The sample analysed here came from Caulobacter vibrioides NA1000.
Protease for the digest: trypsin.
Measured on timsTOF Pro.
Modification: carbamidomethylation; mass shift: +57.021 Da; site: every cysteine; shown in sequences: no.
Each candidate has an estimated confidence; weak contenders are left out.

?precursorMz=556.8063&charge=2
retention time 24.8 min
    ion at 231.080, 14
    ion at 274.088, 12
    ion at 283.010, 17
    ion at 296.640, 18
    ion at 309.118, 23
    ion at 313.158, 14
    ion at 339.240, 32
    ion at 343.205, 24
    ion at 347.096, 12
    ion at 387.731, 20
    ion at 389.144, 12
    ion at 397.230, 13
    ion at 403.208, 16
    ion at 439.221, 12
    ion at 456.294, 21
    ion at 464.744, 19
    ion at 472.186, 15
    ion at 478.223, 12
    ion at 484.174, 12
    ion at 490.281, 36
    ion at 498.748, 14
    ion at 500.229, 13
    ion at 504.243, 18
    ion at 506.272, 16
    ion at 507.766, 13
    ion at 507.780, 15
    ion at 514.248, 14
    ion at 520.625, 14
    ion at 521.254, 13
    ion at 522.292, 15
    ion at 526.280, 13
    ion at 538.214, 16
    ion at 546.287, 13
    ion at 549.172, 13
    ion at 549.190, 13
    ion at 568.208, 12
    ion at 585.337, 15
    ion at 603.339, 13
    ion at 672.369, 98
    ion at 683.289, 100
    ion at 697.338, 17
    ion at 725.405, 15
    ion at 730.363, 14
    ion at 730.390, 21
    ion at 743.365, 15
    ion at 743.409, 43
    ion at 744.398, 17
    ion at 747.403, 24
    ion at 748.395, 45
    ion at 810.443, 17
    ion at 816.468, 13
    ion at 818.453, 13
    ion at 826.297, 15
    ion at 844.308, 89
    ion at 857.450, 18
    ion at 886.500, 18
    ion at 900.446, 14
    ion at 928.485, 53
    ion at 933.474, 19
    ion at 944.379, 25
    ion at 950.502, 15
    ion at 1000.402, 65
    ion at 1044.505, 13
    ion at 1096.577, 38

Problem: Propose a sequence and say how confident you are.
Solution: ALANASELPAR [almost certain, 99%]

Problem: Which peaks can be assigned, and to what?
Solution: 672.369 (y6) | 928.485 (y9) | 743.409 (y7) | 456.294 (y4) | 464.744 (y9(2+)) | 857.450 (y8) | 585.337 (y5)

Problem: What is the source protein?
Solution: Vacuolar membrane protease (CCNA_03445, A0A0H3CEY6), residues 298 to 308.

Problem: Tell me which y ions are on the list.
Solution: y4, y5, y6, y7, y8 and y9.